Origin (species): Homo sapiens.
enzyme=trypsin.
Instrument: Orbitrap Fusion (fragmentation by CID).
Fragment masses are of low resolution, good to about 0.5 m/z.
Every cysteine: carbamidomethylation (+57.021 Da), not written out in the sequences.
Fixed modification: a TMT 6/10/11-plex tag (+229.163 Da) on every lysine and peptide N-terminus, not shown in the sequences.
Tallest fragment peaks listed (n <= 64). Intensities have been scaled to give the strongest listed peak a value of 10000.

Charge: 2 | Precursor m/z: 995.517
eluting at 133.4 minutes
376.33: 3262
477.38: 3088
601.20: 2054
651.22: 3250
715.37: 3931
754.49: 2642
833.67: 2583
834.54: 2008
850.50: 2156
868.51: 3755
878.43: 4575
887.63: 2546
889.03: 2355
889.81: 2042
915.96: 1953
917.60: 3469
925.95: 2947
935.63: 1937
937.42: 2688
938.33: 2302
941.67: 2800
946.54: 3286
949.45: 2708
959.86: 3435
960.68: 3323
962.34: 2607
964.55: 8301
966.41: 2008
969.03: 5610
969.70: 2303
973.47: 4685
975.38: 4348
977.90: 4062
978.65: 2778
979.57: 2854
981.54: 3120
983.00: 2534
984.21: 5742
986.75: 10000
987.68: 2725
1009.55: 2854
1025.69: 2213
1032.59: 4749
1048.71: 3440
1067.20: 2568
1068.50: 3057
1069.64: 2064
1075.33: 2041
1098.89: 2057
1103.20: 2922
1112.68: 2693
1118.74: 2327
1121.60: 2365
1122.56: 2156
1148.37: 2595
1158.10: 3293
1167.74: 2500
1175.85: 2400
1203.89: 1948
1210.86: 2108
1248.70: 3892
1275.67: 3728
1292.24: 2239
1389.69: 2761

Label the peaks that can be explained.
  376.33 y(1) +K
  477.38 y(2) +T
  754.49 y(4) +NY
  868.51 y(5) +N
  981.54 y(6) +L
  1112.68 y(7) +M
  1275.67 y(8) +Y
  1389.69 y(9) +N
  601.20 b(3) +NAW
  715.37 b(4) +N
  878.43 b(5) +Y
  1009.55 b(6) +M
  850.50 y(5)-H2O or a(5)
  986.75 precursor-H2O 2+

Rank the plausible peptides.
NAWNYMLNNYTK
Match probability: 99%